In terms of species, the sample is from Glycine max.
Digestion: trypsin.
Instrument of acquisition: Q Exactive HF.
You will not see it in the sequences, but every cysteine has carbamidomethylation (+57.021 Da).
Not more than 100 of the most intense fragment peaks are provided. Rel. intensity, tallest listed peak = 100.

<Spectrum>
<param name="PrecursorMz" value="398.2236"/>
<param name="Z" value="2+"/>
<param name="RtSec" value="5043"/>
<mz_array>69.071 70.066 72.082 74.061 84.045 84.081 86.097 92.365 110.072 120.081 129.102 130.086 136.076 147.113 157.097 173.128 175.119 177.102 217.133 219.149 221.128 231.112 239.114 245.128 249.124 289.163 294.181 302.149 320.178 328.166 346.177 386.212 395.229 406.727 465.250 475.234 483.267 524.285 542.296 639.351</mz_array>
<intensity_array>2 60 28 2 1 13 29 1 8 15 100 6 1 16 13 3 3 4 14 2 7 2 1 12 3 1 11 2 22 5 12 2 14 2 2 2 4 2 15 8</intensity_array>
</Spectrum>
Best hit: GVPFTFK - firm, 99%
Elemental formula: C40H58N8O9 | Intensity explained: 84% | Protein's organism: Glycine max | Observed mass: 794.433 Da
Peak labels:
imm P: 70.066
imm V: 72.082
imm T: 74.061
imm K-NH3: 84.081
imm F: 120.081
a2: 129.102
y1-NH3: 130.086
y1: 147.113
b2: 157.097
int PF-CO: 217.133
int FT-CO: 221.128
int FT-H2O: 231.112
int PF: 245.128
int FT: 249.124
y2: 294.181
y5^2: 320.178
int PFT-H2O: 328.166
int PFT: 346.177
y3: 395.229
y4-H2O: 524.285
y4: 542.296
y5: 639.351